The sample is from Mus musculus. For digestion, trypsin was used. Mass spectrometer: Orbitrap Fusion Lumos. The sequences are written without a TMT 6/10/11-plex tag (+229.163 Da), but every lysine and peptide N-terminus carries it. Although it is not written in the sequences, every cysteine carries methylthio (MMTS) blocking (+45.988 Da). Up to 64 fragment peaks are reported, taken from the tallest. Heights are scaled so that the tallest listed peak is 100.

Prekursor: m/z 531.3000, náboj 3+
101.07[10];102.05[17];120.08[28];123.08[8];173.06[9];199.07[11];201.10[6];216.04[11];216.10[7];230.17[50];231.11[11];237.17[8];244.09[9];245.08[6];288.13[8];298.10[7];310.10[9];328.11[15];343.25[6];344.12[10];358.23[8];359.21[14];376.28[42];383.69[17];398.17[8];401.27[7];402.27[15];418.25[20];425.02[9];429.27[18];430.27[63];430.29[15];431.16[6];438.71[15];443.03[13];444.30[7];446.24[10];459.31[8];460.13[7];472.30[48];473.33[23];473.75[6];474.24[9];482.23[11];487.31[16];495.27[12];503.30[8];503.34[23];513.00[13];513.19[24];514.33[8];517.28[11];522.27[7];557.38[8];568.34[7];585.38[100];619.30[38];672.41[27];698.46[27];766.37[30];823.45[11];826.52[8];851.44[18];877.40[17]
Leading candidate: ELLIQFY(+79.97)K 99%
Elemental formula: C68[13C]8H121N12[15N]2O20P | Calculated mass: 1590.8828 Da | Precursor error: -2.9 ppm | Matched intensity: 45% | Bond coverage: 7 of 7 | Precursor neutral mass: 1590.878 Da | Residues the ladder does not order: none
Fragment ions: 101.07 Q immonium, 102.05 E immonium, 120.08 F immonium, 216.04 Y(ph) immonium, 230.17 cleaved tag, 359.21 b1+, 376.28 y1+, 383.69 y3++, 444.30 a2+, 472.30 b2+, 557.38 a3+, 585.38 b3+, 619.30 y2+, 698.46 b4+, 766.37 y3+, 826.52 b5+, 877.40 y4-NH3+